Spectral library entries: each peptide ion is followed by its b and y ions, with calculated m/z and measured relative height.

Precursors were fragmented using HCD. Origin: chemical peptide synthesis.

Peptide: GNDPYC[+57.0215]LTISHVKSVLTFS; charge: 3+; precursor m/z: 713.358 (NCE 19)
moz 106.050, relInt 29, ion y1+
moz 172.072, relInt 228, ion b2+
moz 253.118, relInt 117, ion y2+
moz 287.099, relInt 357, ion b3+
moz 354.166, relInt 33, ion y3+
moz 384.151, relInt 26, ion b4+
moz 467.250, relInt 36, ion y4+
moz 653.350, relInt 73, ion y6+
moz 659.872, relInt 55, ion y12++
moz 716.414, relInt 60, ion y13++
moz 796.429, relInt 77, ion y14++
moz 836.412, relInt 32, ion b15++
moz 877.961, relInt 129, ion y15++
moz 892.954, relInt 61, ion b16++
moz 926.487, relInt 1000, ion y16++
moz 943.477, relInt 115, ion b17++
moz 984.001, relInt 359, ion y17++
moz 1017.012, relInt 57, ion b18++

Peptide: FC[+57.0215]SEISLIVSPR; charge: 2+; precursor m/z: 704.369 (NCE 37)
moz 175.119, relInt 130, ion y1+
moz 272.172, relInt 178, ion y2+
moz 308.106, relInt 355, ion b2+
moz 359.204, relInt 272, ion y3+
moz 395.138, relInt 95, ion b3+
moz 458.272, relInt 281, ion y4+
moz 524.181, relInt 61, ion b4+
moz 571.356, relInt 354, ion y5+
moz 684.440, relInt 254, ion y6+
moz 771.472, relInt 965, ion y7+
moz 884.556, relInt 558, ion y8+
moz 1013.599, relInt 245, ion y9+
moz 1100.631, relInt 1000, ion y10+
moz 1260.662, relInt 56, ion y11+

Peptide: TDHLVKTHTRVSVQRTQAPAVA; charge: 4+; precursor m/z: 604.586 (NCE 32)
moz 189.123, relInt 65, ion y2+
moz 217.082, relInt 9, ion b2+
moz 354.141, relInt 74, ion b3+
moz 357.213, relInt 7, ion y4+
moz 467.225, relInt 49, ion b4+
moz 566.293, relInt 41, ion b5+
moz 595.325, relInt 17, ion b10++
moz 663.364, relInt 33, ion b17+++
moz 687.043, relInt 284, ion b18+++
moz 688.376, relInt 7, ion b12++
moz 694.388, relInt 11, ion b6+
moz 719.394, relInt 106, ion b19+++
moz 733.754, relInt 204, ion y20+++
moz 742.421, relInt 10, ion y14++
moz 743.073, relInt 1000, ion b20+++
moz 776.096, relInt 164, ion b21+++
moz 810.950, relInt 9, ion y15++
moz 930.514, relInt 14, ion b16++
moz 1030.061, relInt 14, ion b18++
moz 1100.127, relInt 9, ion y20++
moz 1114.106, relInt 57, ion b20++

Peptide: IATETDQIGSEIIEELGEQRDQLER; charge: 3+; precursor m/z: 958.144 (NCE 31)
moz 175.119, relInt 73, ion y1+
moz 185.128, relInt 141, ion b2+
moz 286.176, relInt 78, ion b3+
moz 304.162, relInt 6, ion y2+
moz 415.219, relInt 21, ion b4+
moz 472.749, relInt 13, ion y7++
moz 516.266, relInt 7, ion b5+
moz 545.304, relInt 125, ion y4+
moz 565.781, relInt 21, ion y9++
moz 622.323, relInt 40, ion y10++
moz 631.293, relInt 19, ion b6+
moz 660.331, relInt 10, ion y5+
moz 686.844, relInt 44, ion y11++
moz 751.366, relInt 35, ion y12++
moz 759.352, relInt 34, ion b7+
moz 807.908, relInt 61, ion y13++
moz 864.450, relInt 71, ion y14++
moz 872.436, relInt 13, ion b8+
moz 928.971, relInt 56, ion y15++
moz 929.457, relInt 45, ion b9+
moz 944.491, relInt 26, ion y7+
moz 972.487, relInt 108, ion y16++
moz 1000.998, relInt 1000, ion y17++
moz 1057.540, relInt 354, ion y18++
moz 1121.569, relInt 227, ion y19++
moz 1179.083, relInt 256, ion y20++
moz 1229.606, relInt 322, ion y21++
moz 1285.135, relInt 30, ion b23++
moz 1294.128, relInt 104, ion y22++
moz 1344.652, relInt 120, ion y23++
moz 1372.682, relInt 11, ion y11+

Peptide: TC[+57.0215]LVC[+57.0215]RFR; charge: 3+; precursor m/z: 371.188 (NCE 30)
moz 175.119, relInt 323, ion y1+
moz 262.086, relInt 73, ion b2+
moz 319.663, relInt 176, ion y4++
moz 322.187, relInt 63, ion y2+
moz 369.197, relInt 511, ion y5++
moz 425.739, relInt 1000, ion y6++
moz 505.755, relInt 843, ion y7++
moz 638.319, relInt 44, ion y4+
moz 737.388, relInt 16, ion y5+

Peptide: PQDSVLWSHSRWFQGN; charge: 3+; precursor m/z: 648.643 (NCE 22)
moz 133.061, relInt 172, ion y1+
moz 226.119, relInt 469, ion b2+
moz 318.141, relInt 112, ion y3+
moz 341.146, relInt 254, ion b3+
moz 516.244, relInt 200, ion y8++
moz 525.754, relInt 148, ion b9++
moz 527.246, relInt 109, ion b5+
moz 709.342, relInt 228, ion y11++
moz 802.392, relInt 210, ion y13++
moz 813.894, relInt 275, ion b13++
moz 859.905, relInt 1000, ion y14++
moz 877.924, relInt 132, ion b14++
moz 894.422, relInt 303, ion y7+
moz 906.434, relInt 147, ion b15++
moz 923.935, relInt 413, ion y15++
moz 1031.481, relInt 127, ion y8+
moz 1118.513, relInt 213, ion y9+

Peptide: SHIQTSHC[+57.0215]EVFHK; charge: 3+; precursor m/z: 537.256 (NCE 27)
moz 147.113, relInt 178, ion y1+
moz 225.098, relInt 858, ion b2+
moz 284.172, relInt 73, ion y2+
moz 338.182, relInt 231, ion b3+
moz 396.193, relInt 118, ion b7++
moz 410.195, relInt 53, ion y6++
moz 431.240, relInt 49, ion y3+
moz 466.241, relInt 48, ion b4+
moz 476.209, relInt 77, ion b8++
moz 478.724, relInt 96, ion y7++
moz 522.240, relInt 53, ion y8++
moz 530.309, relInt 48, ion y4+
moz 540.730, relInt 155, ion b9++
moz 567.289, relInt 43, ion b5+
moz 572.764, relInt 108, ion y9++
moz 590.264, relInt 170, ion b10++
moz 636.793, relInt 234, ion y10++
moz 654.321, relInt 38, ion b6+
moz 659.351, relInt 70, ion y5+
moz 663.798, relInt 79, ion b11++
moz 693.335, relInt 1000, ion y11++
moz 732.328, relInt 120, ion b12++
moz 761.865, relInt 7, ion y12++
moz 791.379, relInt 15, ion b7+
moz 819.382, relInt 147, ion y6+
moz 956.441, relInt 24, ion y7+
moz 1043.473, relInt 14, ion y8+
moz 1080.453, relInt 9, ion b9+
moz 1144.520, relInt 33, ion y9+
moz 1179.521, relInt 19, ion b10+
moz 1326.590, relInt 61, ion b11+

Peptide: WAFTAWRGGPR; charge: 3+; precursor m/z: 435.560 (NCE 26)
moz 258.124, relInt 80, ion b2+
moz 364.701, relInt 19, ion y6++
moz 386.215, relInt 17, ion y4+
moz 400.220, relInt 49, ion y7++
moz 450.744, relInt 208, ion y8++
moz 524.278, relInt 798, ion y9++
moz 559.796, relInt 1000, ion y10++